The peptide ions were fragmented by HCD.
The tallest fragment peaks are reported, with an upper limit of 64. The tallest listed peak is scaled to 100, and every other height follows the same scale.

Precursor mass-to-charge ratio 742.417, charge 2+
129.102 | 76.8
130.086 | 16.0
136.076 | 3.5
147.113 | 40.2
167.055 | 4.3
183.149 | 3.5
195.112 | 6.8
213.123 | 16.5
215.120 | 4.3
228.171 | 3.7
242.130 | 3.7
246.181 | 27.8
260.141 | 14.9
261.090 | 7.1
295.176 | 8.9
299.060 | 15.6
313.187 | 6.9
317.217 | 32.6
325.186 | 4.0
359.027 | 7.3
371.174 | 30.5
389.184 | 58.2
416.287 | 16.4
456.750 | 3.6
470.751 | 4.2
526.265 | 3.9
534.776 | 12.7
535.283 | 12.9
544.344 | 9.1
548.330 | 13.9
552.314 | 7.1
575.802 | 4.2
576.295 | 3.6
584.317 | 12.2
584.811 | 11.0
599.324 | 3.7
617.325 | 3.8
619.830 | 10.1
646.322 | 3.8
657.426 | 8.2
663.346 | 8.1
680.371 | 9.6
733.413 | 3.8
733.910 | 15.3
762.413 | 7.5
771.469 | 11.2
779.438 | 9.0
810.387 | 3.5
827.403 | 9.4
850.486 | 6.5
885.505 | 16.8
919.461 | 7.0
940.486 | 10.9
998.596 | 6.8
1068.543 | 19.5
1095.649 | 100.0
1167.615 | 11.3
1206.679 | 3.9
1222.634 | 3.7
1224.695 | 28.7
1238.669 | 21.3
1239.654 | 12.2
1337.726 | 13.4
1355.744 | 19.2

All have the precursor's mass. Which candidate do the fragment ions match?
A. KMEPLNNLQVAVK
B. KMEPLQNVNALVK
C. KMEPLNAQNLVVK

The answer is KMEPLNNLQVAVK, option A. b and y ions matched in the spectrum: 26 for A, 17 for B and 15 for C.

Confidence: 0.99
Annotation: 129.102: y1-H2O, 130.086: y1-NH3, 147.113: y1, 228.171: y2-H2O, 242.130: b2-H2O, 246.181: y2, 260.141: b2, 261.090: int ME, 317.217: y3, 325.186: int PLN, 371.174: b3-H2O, 389.184: b3, 416.287: y4, 470.751: b8²⁺, 526.265: b9-NH3²⁺, 534.776: b9²⁺, 544.344: y5, 548.330: y10²⁺, 552.314: int PLNNL, 575.802: b10-NH3²⁺, 584.317: b10²⁺, 599.324: b5, 619.830: b11²⁺, 657.426: y6, 680.371: int PLNNLQ, 733.413: prec-H2O²⁺, 733.910: prec-NH3²⁺, 771.469: y7, 810.387: b7-NH3, 827.403: b7, 885.505: y8, 940.486: b8, 998.596: y9, 1068.543: b9, 1095.649: y10, 1167.615: b10, 1206.679: y11-H2O, 1224.695: y11, 1238.669: b11, 1337.726: b12, 1355.744: y12